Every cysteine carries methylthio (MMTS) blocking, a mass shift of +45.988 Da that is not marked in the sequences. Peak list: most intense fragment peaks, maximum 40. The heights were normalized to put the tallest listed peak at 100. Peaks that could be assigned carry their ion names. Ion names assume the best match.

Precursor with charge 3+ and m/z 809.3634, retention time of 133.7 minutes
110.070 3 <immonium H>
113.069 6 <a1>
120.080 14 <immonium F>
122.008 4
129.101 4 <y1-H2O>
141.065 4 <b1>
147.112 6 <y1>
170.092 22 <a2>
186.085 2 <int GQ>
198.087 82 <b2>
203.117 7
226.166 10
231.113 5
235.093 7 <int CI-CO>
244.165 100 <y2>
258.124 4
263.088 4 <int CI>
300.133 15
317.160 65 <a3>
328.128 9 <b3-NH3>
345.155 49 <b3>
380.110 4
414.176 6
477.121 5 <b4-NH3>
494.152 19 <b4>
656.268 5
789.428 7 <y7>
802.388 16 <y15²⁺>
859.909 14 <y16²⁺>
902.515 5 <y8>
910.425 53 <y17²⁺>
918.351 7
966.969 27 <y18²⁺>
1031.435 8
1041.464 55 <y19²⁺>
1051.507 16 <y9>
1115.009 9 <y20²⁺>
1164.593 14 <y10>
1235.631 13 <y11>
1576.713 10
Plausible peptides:
1. [Delta:H(2)C(2)]-NGFCITDGSSHALCLNGQFVPK (85%)
Mods: an acetaldehyde adduct on the N-terminus
Mass error: -0.1 ppm
From protein: Sushi domain-containing protein (HPBE_LOCUS13571, A0A183FY74)
Location: 52-73
Species: Heligmosomoides polygyrus
Order not fixed by the main ion series: G8-H11, N16-V20

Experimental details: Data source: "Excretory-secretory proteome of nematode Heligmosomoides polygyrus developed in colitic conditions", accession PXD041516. The sample analysed here came from Heligmosomoides polygyrus bakeri. Conditions of this sample: material: excretory-secretory products; time: L4 stage (6 days post infection). The enzyme used for digestion was trypsin. Instrument used: LTQ Orbitrap Elite.